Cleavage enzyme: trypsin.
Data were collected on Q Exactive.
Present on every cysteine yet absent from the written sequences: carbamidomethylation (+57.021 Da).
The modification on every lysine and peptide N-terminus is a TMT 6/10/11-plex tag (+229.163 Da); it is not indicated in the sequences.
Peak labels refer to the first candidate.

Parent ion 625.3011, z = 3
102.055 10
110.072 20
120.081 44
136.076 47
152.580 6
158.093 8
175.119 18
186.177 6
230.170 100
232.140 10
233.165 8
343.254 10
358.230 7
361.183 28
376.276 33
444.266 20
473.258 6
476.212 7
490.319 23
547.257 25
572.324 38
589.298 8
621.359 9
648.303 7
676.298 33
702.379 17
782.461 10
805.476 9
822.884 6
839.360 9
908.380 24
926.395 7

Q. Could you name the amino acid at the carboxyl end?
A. Arginine, written R.

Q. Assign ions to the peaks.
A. 175.119 y1 | 232.140 y2 | 361.183 y3 | 476.212 y4 | 589.298 y5 | 702.379 y6 | 547.257 b3 | 676.298 b4 | 839.360 b5 | 926.395 b6 | 158.093 y1-NH3 | 908.380 b6-H2O | 648.303 a4 | 102.055 imm. E | 120.081 imm. F | 136.076 imm. Y | 230.170 cleaved tag

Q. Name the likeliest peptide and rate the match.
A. DSDEYSVFLIDEGR - 0.99